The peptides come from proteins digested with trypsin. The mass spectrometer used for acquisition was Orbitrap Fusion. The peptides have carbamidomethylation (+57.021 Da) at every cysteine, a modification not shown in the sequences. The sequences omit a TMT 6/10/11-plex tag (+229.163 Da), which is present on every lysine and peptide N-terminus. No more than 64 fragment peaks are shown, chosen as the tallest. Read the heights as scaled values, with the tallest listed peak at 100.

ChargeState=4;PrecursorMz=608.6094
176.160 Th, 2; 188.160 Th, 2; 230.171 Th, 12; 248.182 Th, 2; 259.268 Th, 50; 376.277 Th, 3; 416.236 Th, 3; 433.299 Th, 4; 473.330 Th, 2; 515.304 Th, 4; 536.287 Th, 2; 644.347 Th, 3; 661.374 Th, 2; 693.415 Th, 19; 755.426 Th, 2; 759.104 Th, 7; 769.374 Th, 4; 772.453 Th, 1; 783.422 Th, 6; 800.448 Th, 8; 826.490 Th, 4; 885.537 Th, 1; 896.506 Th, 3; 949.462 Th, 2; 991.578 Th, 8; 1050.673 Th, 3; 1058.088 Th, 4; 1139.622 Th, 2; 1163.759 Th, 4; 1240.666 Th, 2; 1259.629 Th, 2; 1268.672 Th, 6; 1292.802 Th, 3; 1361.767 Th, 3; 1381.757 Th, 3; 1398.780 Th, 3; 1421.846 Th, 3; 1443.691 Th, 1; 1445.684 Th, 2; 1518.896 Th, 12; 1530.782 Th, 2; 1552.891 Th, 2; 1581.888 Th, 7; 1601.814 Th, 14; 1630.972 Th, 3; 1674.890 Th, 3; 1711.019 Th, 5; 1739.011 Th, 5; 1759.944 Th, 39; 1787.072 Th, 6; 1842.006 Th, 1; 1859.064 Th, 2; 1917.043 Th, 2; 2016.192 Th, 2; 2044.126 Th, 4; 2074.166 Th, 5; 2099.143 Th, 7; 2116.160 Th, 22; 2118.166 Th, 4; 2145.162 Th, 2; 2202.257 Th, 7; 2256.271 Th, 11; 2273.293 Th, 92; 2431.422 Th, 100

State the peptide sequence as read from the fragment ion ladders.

Precursor m/z 608.6094, charge 4+, neutral mass 2430.408 Da.

y series | from C-terminus | start H2O + H+ (19.018):
y1 376.277: +357.259 = K(+229.16)
y2 433.299: +57.022 = G
y4 693.415: +260.116 = possibly L/I + M(+15.99), or P + Y (order not shown)
y5 1050.673: +357.258 = K(+229.16)
y6 1163.759: +113.086 = L/I
y7 1292.802: +129.043 = E
y8 1421.846: +129.044 = E
y9 1518.896: +97.050 = P
y(n) 2016.192: +497.296 = an unread stretch
Delta (MH+ - last y): 415.22 = possibly W, or A + D, or E + G, after taking off the terminal +229.16 (order not shown)

The b-ion series, read from the N-terminus, with a start of 1.007 (one proton):
b(n) 416.236: +415.229 = possibly W, or A + D, or E + G, after taking off the terminal +229.16 (order not shown)
b(n) 515.304: +99.068 = V
b(n) 644.347: +129.043 = E
b(n) 800.448: +156.101 = R
b(n) 1139.622: +339.174 = an unread stretch
b(n) 1268.672: +129.050 = E
b(n) 1381.757: +113.085 = L/I
b(n) 1739.011: +357.254 = K(+229.16)

Joining the ladders at b 800.448 and y 1518.896: 113.08 = L/I

The steps fix <gap 415.229>VERLPEELK<gap 260.116>GK, where a mass stands for residues that they leave open. L is written for L/I.

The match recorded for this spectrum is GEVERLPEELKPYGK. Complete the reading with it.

415.229 Da is [+229.1629]-GE, whose residues add up to 415.227.
260.116 Da is PY, whose residues add up to 260.116.
Its calculated mass is 2430.409 Da, and the precursor gives 2430.408.

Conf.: 99%
Fragment ions: 376.277 y1 | 433.299 y2 | 693.415 y4 | 1050.673 y5 | 1163.759 y6 | 1292.802 y7 | 1421.846 y8 | 1518.896 y9 | 2016.192 y13 | 416.236 b2 | 515.304 b3 | 644.347 b4 | 800.448 b5 | 1139.622 b8 | 1268.672 b9 | 1381.757 b10 | 1739.011 b11 | 885.537 y11-H2O^2 | 783.422 b5-NH3 | 896.506 b6-NH3 | 772.453 a5 | 1711.019 a11 | 2431.422 p | 230.171 whole tag